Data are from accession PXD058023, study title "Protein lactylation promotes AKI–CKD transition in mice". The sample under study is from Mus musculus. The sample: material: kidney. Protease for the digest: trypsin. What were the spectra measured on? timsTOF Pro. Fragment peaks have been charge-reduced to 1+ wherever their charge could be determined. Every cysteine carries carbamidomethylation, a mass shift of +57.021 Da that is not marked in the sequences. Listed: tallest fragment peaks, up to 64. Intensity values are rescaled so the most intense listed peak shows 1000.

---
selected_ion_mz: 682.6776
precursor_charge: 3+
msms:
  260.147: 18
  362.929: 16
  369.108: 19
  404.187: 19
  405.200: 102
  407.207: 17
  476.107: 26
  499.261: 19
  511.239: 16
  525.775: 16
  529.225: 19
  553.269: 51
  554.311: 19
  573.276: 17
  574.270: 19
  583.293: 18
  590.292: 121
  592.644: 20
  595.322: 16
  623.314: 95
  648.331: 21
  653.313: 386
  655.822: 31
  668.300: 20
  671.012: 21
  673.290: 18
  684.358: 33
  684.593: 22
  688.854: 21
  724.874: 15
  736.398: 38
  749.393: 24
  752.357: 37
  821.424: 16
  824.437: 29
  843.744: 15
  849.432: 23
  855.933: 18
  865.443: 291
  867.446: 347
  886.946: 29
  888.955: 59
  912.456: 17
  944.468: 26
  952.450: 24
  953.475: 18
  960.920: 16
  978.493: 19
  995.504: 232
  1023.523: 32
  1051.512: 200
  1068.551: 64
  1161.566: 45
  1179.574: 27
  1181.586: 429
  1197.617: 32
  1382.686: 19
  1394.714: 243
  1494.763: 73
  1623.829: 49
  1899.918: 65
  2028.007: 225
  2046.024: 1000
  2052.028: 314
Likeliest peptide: ISHGEVLEWQK[+86.0368]TFEEK
Certainty: probable, 90%
Modifications: hydroxyisobutyrylation on K11
Precursor mass error: +0.2 ppm
Matched intensity: 68%
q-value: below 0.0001
Organism: Mus musculus
Order taken from the database: I1-V6
Peak annotations: 405.200 [y3], 653.313 [y5], 867.446 [y6], 995.504 [y7], 1181.586 [y8], 655.822 [y9^2+], 623.314 [b6], 736.398 [b7], 865.443 [b8], 1051.512 [b9], 1179.574 [b10], 590.292 [b10^2+], 1494.763 [b12], 821.424 [b13^2+], 1899.918 [b15], 849.432 [y6-H2O], 1161.566 [b10-H2O], 688.854 [b11-NH3^2+], 1623.829 [b13-H2O], 595.322 [a6], 1023.523 [a9], 2046.024 [prec]